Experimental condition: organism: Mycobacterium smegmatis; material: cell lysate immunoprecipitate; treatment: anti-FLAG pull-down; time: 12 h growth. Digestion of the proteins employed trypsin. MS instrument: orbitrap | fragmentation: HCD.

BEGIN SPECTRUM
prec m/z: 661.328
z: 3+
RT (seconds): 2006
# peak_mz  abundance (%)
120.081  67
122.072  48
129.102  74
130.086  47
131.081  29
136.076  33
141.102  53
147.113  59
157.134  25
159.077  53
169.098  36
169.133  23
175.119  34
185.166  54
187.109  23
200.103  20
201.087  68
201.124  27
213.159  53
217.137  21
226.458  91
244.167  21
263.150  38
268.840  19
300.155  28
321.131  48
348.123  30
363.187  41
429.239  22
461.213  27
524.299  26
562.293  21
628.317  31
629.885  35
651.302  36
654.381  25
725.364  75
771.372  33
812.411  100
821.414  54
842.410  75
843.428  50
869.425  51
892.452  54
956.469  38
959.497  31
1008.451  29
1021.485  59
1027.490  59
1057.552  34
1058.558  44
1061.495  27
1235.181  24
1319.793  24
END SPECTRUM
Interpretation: LPTMAEQALASGSPQNNPR
Confidence: 99%
PTMs: none; Intensity explained: 24%; Bond coverage: 9 of 18; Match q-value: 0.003; Observed mass: 1980.962 Da
Explained peaks: y1 (175.119) | y6(2+) (363.187) | y5 (628.317) | y6 (725.364) | b7 (771.372) | y7 (812.411) | b8 (842.410) | y8 (869.425) | y9 (956.469) | y10 (1027.490)